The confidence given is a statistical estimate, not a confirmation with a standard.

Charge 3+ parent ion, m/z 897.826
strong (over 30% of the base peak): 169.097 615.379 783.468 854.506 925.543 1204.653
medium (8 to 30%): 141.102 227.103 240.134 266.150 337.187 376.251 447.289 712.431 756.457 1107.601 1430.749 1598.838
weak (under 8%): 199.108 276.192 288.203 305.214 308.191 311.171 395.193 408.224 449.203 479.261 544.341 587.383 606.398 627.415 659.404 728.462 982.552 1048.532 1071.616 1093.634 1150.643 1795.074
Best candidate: (+304.21)-AAPAPAAAPAPAPEPPK(+304.21)EPAFD
Reliability: almost certain
Modified residues: a TMTpro tag on the N-terminus and a TMTpro tag on K17; Molecular formula: C112[13C]14H193N25[15N]4O35; Calculated mass: 2690.4565 Da; Backbone bonds with an ion: 13 of 21; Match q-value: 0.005; Species: Python bivittatus; Neutral mass: 2690.456 Da; Peptide ends: one end was not made by the enzyme; Residues the ladder does not order: P9-A10, P11-A12, P13-E14, P16-E18, P19-D22
Fragment annotation:
m/z 141.10: AP-CO internal
m/z 169.10: AP internal
m/z 199.11: PE-CO internal
m/z 227.10: PE internal
m/z 240.13: APA internal
m/z 266.15: PAP internal
m/z 305.21: tag ion
m/z 311.17: APAA internal
m/z 337.19: APAP internal
m/z 376.25: b1
m/z 395.19: PAPE internal
m/z 408.22: PAPAA internal
m/z 447.29: b2
m/z 449.20: y4
m/z 479.26: PAPAAA internal
m/z 544.34: b3
m/z 587.38: a4
m/z 615.38: b4
m/z 627.42: PPK(+304.21) internal
m/z 659.40: PK(+304.21)E internal
m/z 712.43: b5
m/z 756.46: EPPK(+304.21) internal
m/z 783.47: b6
m/z 854.51: b7
m/z 925.54: b8
m/z 982.55: PEPPK(+304.21)E internal
m/z 1093.63: b10
m/z 1107.60: y7
m/z 1204.65: y8
m/z 1430.75: y10
m/z 1598.84: y12

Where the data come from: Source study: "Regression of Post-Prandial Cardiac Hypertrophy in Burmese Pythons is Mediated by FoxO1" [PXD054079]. Sample from Python bivittatus. Conditions of this sample: material: heart ventricle tissue; mixed: pooled feeding timepoints (TMT multiplex). Proteins were proteolysed with trypsin. Acquisition instrument: Q Exactive HF-X. Processing: isotope clusters collapsed and converted to charge 1; other peaks left as measured.